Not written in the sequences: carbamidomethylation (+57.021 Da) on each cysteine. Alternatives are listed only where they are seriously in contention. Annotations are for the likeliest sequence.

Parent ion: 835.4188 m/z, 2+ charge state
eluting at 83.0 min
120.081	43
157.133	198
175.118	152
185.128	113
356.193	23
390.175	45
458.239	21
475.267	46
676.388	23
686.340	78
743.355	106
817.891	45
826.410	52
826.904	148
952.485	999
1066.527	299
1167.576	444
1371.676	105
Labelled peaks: 120.081: Imm-F, 157.133: a2, 175.118: y1, 185.128: b2, 356.193: b4, 686.340: y12++, 743.355: y13++, 826.410: p-H2O++, 826.904: p-NH3++, 952.485: y8, 1066.527: y9, 1167.576: y10, 1371.676: y12
Matches:
- ALNGFTNPSTNSYKR (firm, 99%)
Formula: C72H112N22O24; Monoisotopic mass: 1668.8220 Da; Error: +0.6 ppm; Measured neutral mass: 1668.823 Da; Order taken from the database: A1-L2, P8-K14

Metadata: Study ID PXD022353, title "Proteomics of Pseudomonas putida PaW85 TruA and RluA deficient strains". The sample is from Pseudomonas putida KT2440. The enzyme used for digestion was trypsin. Measurements were performed with LTQ Orbitrap XL as the instrument.